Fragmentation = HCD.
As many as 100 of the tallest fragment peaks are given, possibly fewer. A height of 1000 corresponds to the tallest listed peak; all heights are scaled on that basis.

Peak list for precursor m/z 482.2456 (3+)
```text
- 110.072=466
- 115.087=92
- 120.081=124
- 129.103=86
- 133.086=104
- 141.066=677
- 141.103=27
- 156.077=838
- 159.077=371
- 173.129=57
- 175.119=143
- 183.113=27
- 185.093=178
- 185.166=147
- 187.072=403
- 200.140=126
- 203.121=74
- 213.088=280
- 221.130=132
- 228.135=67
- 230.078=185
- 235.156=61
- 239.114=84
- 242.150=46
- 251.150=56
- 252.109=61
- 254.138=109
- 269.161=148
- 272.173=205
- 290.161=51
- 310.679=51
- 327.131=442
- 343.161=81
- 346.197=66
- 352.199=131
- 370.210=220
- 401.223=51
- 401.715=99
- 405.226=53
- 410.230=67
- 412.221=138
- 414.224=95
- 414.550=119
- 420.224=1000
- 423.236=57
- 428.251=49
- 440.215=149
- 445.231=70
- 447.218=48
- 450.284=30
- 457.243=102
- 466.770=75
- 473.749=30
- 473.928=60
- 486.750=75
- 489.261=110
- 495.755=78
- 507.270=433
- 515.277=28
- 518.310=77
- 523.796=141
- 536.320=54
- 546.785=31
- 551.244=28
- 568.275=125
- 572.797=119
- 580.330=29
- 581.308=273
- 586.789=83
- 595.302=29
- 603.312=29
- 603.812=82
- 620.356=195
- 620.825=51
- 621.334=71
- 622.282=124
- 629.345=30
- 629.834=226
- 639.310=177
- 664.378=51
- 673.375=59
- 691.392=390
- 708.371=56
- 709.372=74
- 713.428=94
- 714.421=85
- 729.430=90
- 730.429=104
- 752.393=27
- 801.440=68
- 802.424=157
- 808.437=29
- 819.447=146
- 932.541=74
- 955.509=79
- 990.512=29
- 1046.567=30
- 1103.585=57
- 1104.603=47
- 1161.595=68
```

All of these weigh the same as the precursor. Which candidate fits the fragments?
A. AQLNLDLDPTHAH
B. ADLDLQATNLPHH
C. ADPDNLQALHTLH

Answer: C
The matched b and y ions number 1 for A, 3 for B and 19 for C.

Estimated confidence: very high, 99%
What each peak is:
- immonium H, 110.072
- y1, 156.077
- a2, 159.077
- int DP-CO, 185.093
- b2, 187.072
- int NL-CO, 200.140
- int DP, 213.088
- int NL, 228.135
- int DN, 230.078
- int HT, 239.114
- int LQ, 242.150
- y2-H2O, 251.150
- y4 2+, 254.138
- y2, 269.161
- y5 2+, 310.679
- int PDN, 327.131
- int DNL, 343.161
- y6 2+, 346.197
- y3-H2O, 352.199
- y3, 370.210
- y7-H2O 2+, 401.223
- y7-NH3 2+, 401.715
- y7 2+, 410.230
- y11 3+, 420.224
- int ALHT, 423.236
- int PDNL, 440.215
- y8 2+, 466.770
- y4-H2O, 489.261
- y4, 507.270
- y9-NH3 2+, 515.277
- y9 2+, 523.796
- int PDNLQ, 568.275
- y10-NH3 2+, 572.797
- y10 2+, 581.308
- y5, 620.356
- y11-H2O 2+, 620.825
- y11 2+, 629.834
- int PDNLQA, 639.310
- y6-H2O, 673.375
- y6, 691.392
- y7-H2O, 801.440
- y7-NH3, 802.424
- y7, 819.447
- y8, 932.541
- y9, 1046.567
- y10, 1161.595